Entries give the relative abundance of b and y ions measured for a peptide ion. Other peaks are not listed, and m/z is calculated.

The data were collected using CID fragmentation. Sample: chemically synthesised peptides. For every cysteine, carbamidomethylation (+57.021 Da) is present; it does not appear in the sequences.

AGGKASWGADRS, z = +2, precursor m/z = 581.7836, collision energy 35
{186.0873, 100} b3, {262.1510, 150} y2,
{314.1823, 160} b4, {358.1797, 10} b8^2+,
{377.1779, 60} y3, {385.2194, 220} b5,
{448.2150, 70} y4, {472.2514, 160} b6,
{489.2436, 230} y9^2+, {505.2365, 509} y5,
{517.7543, 260} y10^2+, {529.2623, 390} b11^2+,
{546.2651, 140} y11^2+, {658.3307, 180} b7,
{691.3158, 370} y6, {715.3522, 40} b8,
{778.3478, 839} y7, {786.3893, 40} b9,
{849.3849, 999} y8, {901.4163, 160} b10,
{977.4799, 20} y9

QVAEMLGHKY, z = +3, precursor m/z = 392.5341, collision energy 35
{155.5917, 26} y2^2+, {182.0812, 143} y1,
{224.1212, 52} y3^2+, {228.1343, 39} b2,
{252.6319, 182} y4^2+, {309.1739, 260} y5^2+,
{310.1761, 156} y2, {374.6942, 739} y6^2+,
{428.2140, 13} b4, {433.7131, 13} b8^2+,
{439.2155, 428} y7^2+, {447.2350, 91} y3,
{474.7340, 999} y8^2+, {497.7606, 532} b9^2+,
{504.2565, 636} y4, {524.2682, 39} y9^2+,
{559.2545, 26} b5, {617.3406, 130} y5

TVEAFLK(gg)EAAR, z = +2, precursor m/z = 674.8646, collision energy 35
{201.1234, 100} b2, {246.1561, 390} y2,
{317.1932, 240} y3, {330.1660, 190} b3,
{344.6905, 110} y5^2+, {401.2031, 320} b4,
{446.2358, 769} y4, {452.2504, 30} b7^2+,
{474.7667, 450} y7^2+, {510.2853, 450} y8^2+,
{548.2715, 210} b5, {552.2902, 240} b9^2+,
{574.8066, 739} y9^2+, {587.8088, 230} b10^2+,
{624.3408, 200} y10^2+, {661.3555, 729} b6,
{688.3737, 999} y5, {801.4577, 809} y6,
{903.4935, 450} b7, {948.5261, 490} y7,
{1019.5632, 490} y8, {1032.5360, 150} b8,
{1103.5731, 420} b9, {1148.6058, 350} y9,
{1174.6102, 400} b10

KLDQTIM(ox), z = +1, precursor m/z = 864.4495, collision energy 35
{279.1373, 30} y2, {357.2133, 70} b3,
{380.1850, 20} y3, {485.2718, 80} b4,
{508.2436, 80} y4, {586.3195, 130} b5,
{623.2705, 40} y5, {699.4036, 999} b6,
{736.3546, 180} y6

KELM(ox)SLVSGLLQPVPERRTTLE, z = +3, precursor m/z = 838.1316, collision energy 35
{258.1448, 10} b2, {371.2289, 20} b3,
{388.2247, 70} y6^2+, {501.2724, 20} y8^2+,
{599.3329, 60} y10^2+, {619.3409, 30} y5,
{658.3682, 10} b12^2+, {663.3622, 40} y11^2+,
{706.8945, 20} b13^2+, {718.3804, 40} b6,
{719.9042, 30} y12^2+, {756.4287, 40} b14^2+,
{775.4421, 60} y6, {776.4463, 60} y13^2+,
{804.9551, 100} y14^2+, {817.4488, 999} b7,
{848.4730, 240} y15^2+, {869.4764, 20} b16^2+,
{898.0073, 420} y16^2+, {904.4808, 30} b8,
{947.5270, 20} b17^2+, {954.5493, 160} y17^2+,
{961.5023, 50} b9, {998.0653, 430} y18^2+,
{1001.5374, 30} y8, {1025.5775, 20} b18^2+,
{1071.5830, 170} y19^2+, {1074.5863, 50} b10,
{1076.1013, 20} b19^2+, {1100.6058, 10} y9,
{1126.6252, 50} b20^2+, {1128.1250, 330} y20^2+,
{1183.1672, 50} b21^2+, {1187.6704, 20} b11,
{1192.6464, 370} y21^2+, {1197.6586, 40} y10,
{1315.7290, 20} b12

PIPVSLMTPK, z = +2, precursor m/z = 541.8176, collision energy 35
{211.1441, 170} b2, {295.1725, 10} y5^2+,
{345.2133, 20} y3, {407.2653, 40} b4,
{436.7491, 390} y8^2+, {493.2912, 20} y9^2+,
{676.3698, 20} y6, {738.4219, 20} b7,
{872.4910, 999} y8